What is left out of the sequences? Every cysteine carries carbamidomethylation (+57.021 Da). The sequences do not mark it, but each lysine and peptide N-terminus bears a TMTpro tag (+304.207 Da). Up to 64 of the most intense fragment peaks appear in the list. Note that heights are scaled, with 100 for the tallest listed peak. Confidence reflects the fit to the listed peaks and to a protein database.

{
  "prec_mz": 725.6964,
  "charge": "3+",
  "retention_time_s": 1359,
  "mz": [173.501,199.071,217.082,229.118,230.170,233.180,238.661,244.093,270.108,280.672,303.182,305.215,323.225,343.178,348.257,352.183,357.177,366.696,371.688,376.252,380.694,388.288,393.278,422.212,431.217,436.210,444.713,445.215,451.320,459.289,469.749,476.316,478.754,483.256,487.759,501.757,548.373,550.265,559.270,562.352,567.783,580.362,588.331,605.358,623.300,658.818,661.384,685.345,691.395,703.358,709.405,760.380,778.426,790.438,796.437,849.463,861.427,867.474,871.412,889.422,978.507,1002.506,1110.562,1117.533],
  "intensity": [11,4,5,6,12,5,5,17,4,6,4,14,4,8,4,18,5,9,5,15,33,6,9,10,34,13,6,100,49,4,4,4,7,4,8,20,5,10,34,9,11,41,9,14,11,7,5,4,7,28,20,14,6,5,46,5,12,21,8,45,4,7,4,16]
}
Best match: AM(ox)ENGEIDQASEEK
How sure: 99%
Mods: oxidation on M2
Molecular formula: C77[13C]14H149N19[15N]4O35S
Monoisotopic mass: 2174.0658 Da
Cleavages seen: 7 of 13
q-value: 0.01
Taxon: Rattus norvegicus
Observed mass: 2174.067 Da
Stretches of unproven order: M2-I7, D8-Q9
Annotated peaks: 305.215: whole tag | 348.257: a1 | 357.177: int. IDQ | 376.252: b1 | 451.320: y1 | 459.289: b2-CH4SO | 562.352: y2-H2O | 580.362: y2 | 588.331: b3-CH4SO | 691.395: y3-H2O | 709.405: y3 | 778.426: y4-H2O | 796.437: y4 | 849.463: y5-H2O | 867.474: y5 | 978.507: y6-NH3 | 1110.562: y7

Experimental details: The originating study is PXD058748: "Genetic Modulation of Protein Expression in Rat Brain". The sample was sourced from Rattus norvegicus. Conditions of this sample: material: whole brain. Proteins were subjected to digestion with trypsin. Run on Orbitrap Fusion, fragmented with HCD.